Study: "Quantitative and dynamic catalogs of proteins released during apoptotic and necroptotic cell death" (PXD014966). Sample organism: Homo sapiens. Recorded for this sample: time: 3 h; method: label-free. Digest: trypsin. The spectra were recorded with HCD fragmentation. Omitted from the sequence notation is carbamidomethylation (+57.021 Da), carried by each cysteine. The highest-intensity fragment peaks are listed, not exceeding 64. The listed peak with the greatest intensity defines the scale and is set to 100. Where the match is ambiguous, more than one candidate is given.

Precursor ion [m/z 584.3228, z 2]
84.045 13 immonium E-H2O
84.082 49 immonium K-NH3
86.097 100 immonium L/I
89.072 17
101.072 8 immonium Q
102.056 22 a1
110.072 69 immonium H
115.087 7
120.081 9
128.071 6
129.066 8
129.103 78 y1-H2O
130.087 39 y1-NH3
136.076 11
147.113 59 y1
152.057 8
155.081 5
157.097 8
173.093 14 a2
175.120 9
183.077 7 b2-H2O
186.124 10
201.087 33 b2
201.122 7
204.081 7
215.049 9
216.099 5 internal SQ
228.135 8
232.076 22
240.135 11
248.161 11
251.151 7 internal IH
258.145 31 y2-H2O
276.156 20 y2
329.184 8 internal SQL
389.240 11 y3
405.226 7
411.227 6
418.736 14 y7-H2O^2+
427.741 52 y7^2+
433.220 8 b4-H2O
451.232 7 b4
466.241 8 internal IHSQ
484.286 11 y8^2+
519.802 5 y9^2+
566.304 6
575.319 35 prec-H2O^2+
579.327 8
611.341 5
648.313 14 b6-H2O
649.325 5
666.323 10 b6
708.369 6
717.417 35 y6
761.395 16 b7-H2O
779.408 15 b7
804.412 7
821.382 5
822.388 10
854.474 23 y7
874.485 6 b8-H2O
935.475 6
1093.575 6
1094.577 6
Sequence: EAIHSQLLEK
Probability: 0.99
PTMs: none; Chemical formula: C51H86N14O17; Theoretical neutral mass: 1166.6295 Da; Measured neutral mass: 1166.631 Da; Residues whose order the peaks leave open: S5-Q6
Probably co-isolated: AGVENGKPTHFTVYTK, 3+, precursor 583.64. Ions: 129.066 = b2; 228.135 = b3; 248.161 = y2; 411.227 = y3; 611.341 = y5; 1093.575 = y9